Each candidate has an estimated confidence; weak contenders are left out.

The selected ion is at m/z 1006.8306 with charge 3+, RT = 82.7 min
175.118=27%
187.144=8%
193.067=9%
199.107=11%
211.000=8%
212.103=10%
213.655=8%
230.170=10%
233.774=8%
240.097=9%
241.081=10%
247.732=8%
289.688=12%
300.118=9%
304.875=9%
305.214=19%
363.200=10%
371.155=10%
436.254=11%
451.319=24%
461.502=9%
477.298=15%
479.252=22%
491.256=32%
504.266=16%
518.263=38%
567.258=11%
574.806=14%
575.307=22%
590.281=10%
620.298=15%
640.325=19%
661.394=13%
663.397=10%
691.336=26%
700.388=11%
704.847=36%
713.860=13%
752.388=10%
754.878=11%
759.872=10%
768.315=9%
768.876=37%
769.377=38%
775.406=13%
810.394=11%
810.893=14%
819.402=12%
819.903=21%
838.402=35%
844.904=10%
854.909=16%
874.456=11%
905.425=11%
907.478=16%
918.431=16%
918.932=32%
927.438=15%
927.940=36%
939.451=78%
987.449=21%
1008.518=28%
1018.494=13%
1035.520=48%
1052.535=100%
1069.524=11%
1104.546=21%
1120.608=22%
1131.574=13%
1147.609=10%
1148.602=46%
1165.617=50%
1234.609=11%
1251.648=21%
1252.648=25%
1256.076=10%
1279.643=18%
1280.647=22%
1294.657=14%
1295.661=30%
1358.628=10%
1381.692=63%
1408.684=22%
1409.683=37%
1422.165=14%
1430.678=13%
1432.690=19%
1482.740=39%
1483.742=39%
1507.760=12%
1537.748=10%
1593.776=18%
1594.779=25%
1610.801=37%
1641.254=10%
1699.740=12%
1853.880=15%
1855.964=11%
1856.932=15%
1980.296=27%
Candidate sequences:
  (+304.21)-RAEMNELMEQTSEIITFAESGTAR (0.99)
Modifications: a TMTpro tag on the N-terminus | Molecular formula: C120[13C]7H209N33[15N]2O45S2 | Error: -2.0 ppm | Explained intensity: 63% | Backbone bonds with an ion: 16 of 23 | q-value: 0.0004 | Order not shown by the fragments: R1-E3, M4-E6, S20-A23
Explained peaks: 1052.54 (y10+), 939.45 (y9+), 1381.69 (y13+), 1165.62 (y11+), 1035.52 (b6+), 1148.60 (b7+), 1483.74 (y14+ isotope), 1482.74 (y14+), 769.38 (b10++ isotope), 518.26 (b6++), 768.88 (b10++), 1409.68 (b9+ isotope), 1610.80 (y15+), 704.85 (b9++), 838.40 (y8+), 918.93 (b13-NH3++), 491.26 (y5+), 175.12 (y1+), 691.34 (y7+), 1252.65 (a8+ isotope), 1594.78 (y15-NH3+ isotope), 1408.68 (b9+), 1120.61 (a7+), 1280.65 (b8+ isotope), 819.90 (b11++ isotope), 1251.65 (a8+), 640.33 (b8++), 305.21 (whole tag), 1279.64 (b8+), 1593.78 (y15-NH3+), 918.43 (b13-H2O++), 1853.88 (b13+), 620.30 (y6+), 927.44 (b13++), 1294.66 (y12+), 810.89 (b11-NH3++), 574.81 (b7++), 1131.57 (b7-NH3+), 775.41 (b4-NH3+), 1018.49 (b6-NH3+), 661.39 (b3+), 819.40 (b11++), 810.39 (b11-H2O++), 1147.61 (y11-H2O+), 759.87 (b10-H2O++)

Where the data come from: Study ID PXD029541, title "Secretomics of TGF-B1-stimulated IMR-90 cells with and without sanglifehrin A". The sample derives from Homo sapiens. Sample conditions: strain: IMR-90; material: lung fibroblast culture supernatant (secretome); method: TMT multiplexed, Orbitrap Fusion Lumos; extract: tryptic peptides. The proteins underwent trypsin digestion.